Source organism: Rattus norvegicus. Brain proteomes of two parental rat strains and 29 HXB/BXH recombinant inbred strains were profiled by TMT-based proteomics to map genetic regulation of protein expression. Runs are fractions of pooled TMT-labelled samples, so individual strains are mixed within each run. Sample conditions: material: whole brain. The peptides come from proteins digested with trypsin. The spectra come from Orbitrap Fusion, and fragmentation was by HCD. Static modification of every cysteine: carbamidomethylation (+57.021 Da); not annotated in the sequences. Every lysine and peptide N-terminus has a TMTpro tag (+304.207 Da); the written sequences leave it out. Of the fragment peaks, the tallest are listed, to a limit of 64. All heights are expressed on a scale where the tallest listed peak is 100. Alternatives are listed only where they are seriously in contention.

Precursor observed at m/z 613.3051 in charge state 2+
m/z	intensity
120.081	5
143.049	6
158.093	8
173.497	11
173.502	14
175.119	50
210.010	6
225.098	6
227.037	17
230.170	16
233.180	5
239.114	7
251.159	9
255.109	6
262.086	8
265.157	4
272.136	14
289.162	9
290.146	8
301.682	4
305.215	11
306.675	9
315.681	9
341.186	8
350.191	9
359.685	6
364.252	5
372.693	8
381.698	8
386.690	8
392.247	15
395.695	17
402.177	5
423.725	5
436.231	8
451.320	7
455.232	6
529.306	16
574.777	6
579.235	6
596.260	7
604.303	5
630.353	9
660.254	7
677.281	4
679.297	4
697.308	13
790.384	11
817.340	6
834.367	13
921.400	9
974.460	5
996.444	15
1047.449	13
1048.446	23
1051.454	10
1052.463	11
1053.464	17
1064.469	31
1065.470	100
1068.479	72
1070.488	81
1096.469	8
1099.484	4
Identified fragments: y(1) (175.119); y(2) (289.162); y(3) (436.231); y(4) (596.260); y(5) (697.308); y(6) (834.367); b(1) (392.247); b(2) (529.306); b(3) (630.353); b(4) (790.384); b(4) 2+ (395.695); y(1)-NH3 (158.093); y(2)-NH3 (272.136); y(4)-NH3 (579.235); y(5)-H2O (679.297); y(6)-NH3 (817.340); b(4)-H2O 2+ (386.690); a(1) (364.252); precursor-H2O 2+ (604.303); imm. F (120.081); whole tag (305.215)
Peptide call: SHTCFNR [0.99]
Chemical formula: C45[13C]7H81N15[15N]2O15S
Calculated monoisotopic mass: 1224.5994 Da
Mass error: -3.1 ppm
Intensity explained: 28%
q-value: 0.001
Measured neutral mass: 1224.596 Da
Residues whose order the peaks leave open: none